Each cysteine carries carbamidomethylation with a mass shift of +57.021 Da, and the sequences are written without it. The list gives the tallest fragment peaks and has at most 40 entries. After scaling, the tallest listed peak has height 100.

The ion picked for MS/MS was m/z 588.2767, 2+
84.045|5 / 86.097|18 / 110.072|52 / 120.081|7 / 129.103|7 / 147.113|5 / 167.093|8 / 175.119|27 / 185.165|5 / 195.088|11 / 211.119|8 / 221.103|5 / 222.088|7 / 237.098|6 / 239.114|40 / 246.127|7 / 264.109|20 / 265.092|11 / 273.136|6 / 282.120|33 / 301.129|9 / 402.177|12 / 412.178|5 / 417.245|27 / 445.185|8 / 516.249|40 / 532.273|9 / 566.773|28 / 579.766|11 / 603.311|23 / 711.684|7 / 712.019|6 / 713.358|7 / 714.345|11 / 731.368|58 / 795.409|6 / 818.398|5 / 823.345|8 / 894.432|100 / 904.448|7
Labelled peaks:
84.05	imm. E-H2O
86.10	imm. L/I
110.07	imm. H
175.12	y1
264.11	b2-H2O
273.14	internal HY-CO
282.12	b2
301.13	internal HY
417.25	y3
445.19	b3
516.25	y8 2+
532.27	y4
579.77	precursor-NH3 2+
603.31	y5
713.36	y6-H2O
714.35	y6-NH3
731.37	y6
894.43	y7
Peptide call: [Carbamyl]-THYQADIER [very strong, 99%]
Formula: C49H74N16O18
Theoretical neutral mass: 1174.5367 Da
Mass error: +1.8 ppm
Explained intensity: 69%
Backbone bonds with an ion: 7 of 8
Species: Homo sapiens
Residues whose order the peaks leave open: I7-E8

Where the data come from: Sample species: Homo sapiens. Conditions of this sample: strain: U2OS; treatment: untreated; time: 0 h; extract: His10-SUMO-2 conjugate purification (denaturing). Digestion was done with trypsin. Fragmentation = HCD.